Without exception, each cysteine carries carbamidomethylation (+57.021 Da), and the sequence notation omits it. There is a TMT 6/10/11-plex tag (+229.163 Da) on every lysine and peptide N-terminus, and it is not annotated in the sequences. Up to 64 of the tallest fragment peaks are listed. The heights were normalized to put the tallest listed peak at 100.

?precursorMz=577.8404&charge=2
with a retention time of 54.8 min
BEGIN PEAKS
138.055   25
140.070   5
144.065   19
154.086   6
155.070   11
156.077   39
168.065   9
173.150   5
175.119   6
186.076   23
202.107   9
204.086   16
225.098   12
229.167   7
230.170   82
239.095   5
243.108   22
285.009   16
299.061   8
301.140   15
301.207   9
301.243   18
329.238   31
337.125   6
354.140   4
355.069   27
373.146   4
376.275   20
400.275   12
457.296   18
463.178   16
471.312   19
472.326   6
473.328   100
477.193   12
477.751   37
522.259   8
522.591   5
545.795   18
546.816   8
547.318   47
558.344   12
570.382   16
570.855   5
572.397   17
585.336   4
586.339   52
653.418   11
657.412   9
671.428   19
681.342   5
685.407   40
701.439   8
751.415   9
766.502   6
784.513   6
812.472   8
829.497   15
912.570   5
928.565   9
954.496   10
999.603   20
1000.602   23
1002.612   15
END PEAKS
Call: AVAVTLQSH
Probability: 99%
Chemical formula: C48[13C]4H88N13[15N]O15; Share of listed intensity explained: 28%; Backbone bonds with an ion: 8 of 8; Protein match: Protein YIPF3 (YIPF3, Q9GZM5); Position in protein: 342-350; Organism: Homo sapiens; Residues the ladder does not order: none
Fragment ions: y1 at 156.08; y2-18 at 225.10; intact tag at 230.17; y2 at 243.11; b1 at 301.21; y3-17 at 354.14; b2 at 400.28; b3 at 471.31; b4 at 570.38; b5-18 at 653.42; b5 at 671.43; b6-18 at 766.50; b6 at 784.51; b7 at 912.57; b8 at 999.60; b8+i at 1000.60

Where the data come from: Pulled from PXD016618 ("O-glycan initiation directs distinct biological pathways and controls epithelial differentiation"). The sample originates from Homo sapiens. Sample conditions: run type: fraction series; strain: HaCaT; material: keratinocyte cell line; extract: Jacalin lectin enriched desialylated O-glycopeptides; method: TMT10plex, Orbitrap Fusion, HCD/ETD; mixed conditions: wild type, GALNT1 knockout, GALNT2 knockout, GALNT3 knockout (three clones each); fraction: high pH fraction 4. Proteins were proteolysed with trypsin.